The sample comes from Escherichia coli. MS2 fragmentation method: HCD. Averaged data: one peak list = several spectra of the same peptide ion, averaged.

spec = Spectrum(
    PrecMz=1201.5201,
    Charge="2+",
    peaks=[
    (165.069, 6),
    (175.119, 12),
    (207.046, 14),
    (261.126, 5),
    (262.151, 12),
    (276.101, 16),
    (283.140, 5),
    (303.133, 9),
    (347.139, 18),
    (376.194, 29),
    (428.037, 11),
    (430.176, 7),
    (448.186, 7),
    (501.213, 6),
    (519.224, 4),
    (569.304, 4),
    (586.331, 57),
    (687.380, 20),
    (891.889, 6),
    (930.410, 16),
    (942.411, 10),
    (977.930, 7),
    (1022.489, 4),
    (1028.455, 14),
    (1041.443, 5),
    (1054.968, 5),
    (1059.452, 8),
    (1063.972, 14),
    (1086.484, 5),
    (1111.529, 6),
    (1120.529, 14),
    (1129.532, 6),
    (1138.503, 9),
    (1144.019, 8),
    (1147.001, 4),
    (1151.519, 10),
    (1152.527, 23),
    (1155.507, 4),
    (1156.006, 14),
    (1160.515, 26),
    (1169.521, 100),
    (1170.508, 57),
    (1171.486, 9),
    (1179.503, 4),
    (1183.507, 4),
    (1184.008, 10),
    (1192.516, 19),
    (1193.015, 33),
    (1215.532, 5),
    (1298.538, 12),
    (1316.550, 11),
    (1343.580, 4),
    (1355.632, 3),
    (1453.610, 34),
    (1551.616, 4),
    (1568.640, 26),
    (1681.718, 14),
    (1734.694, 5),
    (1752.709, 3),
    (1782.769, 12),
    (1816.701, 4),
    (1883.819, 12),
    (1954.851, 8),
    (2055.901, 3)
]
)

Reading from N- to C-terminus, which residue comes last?
Residue: arginine (R).

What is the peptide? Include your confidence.
M[+15.9949]QATATTLDHEQEY[+79.9663]TPINSR
How sure: 99%

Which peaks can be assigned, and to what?
y1	175.119
y2	262.151
b2	276.101
b3-CH4SO	283.140
b3	347.139
y3	376.194
b4-H2O	430.176
b4	448.186
b5-H2O	501.213
b5	519.224
y5-NH3	569.304
y5	586.331
y6	687.380
y14++	891.889
y7	930.410
y15++	942.411
y16++	977.930
b10-CH4SO	1022.489
y17++	1028.455
y8-H2O	1041.443
y18-H2O++	1054.968
y8	1059.452
y18++	1063.972
b10	1086.484
b11-CH4SO	1151.519
p-H3PO4++	1152.527
p-CH4SO++	1169.521
p-H2O++	1192.516
p-NH3++	1193.015
b11	1215.532
y10-H2O	1298.538
y10	1316.550
b12	1343.580
y11	1453.610
y12-NH3	1551.616
y12	1568.640
y13	1681.718
b15-CH4SO	1752.709
y14	1782.769
b15	1816.701
y15	1883.819
y16	1954.851
y17	2055.901

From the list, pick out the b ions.
b2, b3, b4, b5, b10, b11, b12 and b15.